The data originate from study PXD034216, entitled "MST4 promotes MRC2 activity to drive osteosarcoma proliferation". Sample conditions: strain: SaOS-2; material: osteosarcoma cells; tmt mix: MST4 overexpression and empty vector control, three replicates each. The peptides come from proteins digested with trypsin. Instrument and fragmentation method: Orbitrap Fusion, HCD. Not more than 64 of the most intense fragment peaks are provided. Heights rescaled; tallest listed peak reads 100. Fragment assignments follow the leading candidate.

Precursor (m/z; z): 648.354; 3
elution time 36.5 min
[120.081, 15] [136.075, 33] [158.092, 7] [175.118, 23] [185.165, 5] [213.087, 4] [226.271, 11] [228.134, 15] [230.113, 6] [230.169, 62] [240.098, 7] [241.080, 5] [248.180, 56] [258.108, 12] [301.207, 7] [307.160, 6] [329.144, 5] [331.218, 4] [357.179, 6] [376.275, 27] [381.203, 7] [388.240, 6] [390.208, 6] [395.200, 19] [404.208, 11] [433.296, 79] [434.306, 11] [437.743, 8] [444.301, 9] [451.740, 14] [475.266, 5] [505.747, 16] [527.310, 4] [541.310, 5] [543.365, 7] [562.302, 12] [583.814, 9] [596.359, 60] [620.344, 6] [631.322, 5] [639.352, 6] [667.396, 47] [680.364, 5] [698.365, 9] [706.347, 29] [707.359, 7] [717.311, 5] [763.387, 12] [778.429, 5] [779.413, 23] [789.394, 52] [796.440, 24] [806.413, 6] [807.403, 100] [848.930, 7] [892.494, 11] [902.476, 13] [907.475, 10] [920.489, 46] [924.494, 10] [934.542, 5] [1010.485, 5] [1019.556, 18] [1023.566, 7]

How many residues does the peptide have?
It contains 15 residues.

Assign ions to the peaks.
immonium Y = 136.08 | int(VQ) = 228.13 | int(QE-CO) = 230.11 | tag ion = 230.17 | int(QE-H2O) = 240.10 | int(QE) = 258.11 | b1 = 301.21 | int(QEA) = 329.14 | int(VQE) = 357.18 | y1 = 376.28 | b2 = 388.24 | y5-NH3²⁺ = 390.21 | y2 = 433.30 | b3 = 475.27 | b4 = 562.30 | y3 = 596.36 | b5-H2O = 631.32 | y10-NH3²⁺ = 639.35 | y4 = 667.40 | y5-H2O = 778.43 | y5-NH3 = 779.41 | b7-H2O = 789.39 | y5 = 796.44 | b7 = 807.40 | a8 = 892.49 | b8-H2O = 902.48 | y6-NH3 = 907.48 | b8 = 920.49 | y6 = 924.49 | b9 = 1019.56 | y7 = 1023.57

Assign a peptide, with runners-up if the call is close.
(+229.16)-ASSSSGTIVQEAYGK(+229.16) (prob. 0.99)

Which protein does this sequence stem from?
Nesprin-2 (SYNE2, Q8WXH0), residues 4155 to 4169.

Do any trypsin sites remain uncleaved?
No.

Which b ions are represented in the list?
b1, b2, b3, b4, b7, b8 and b9.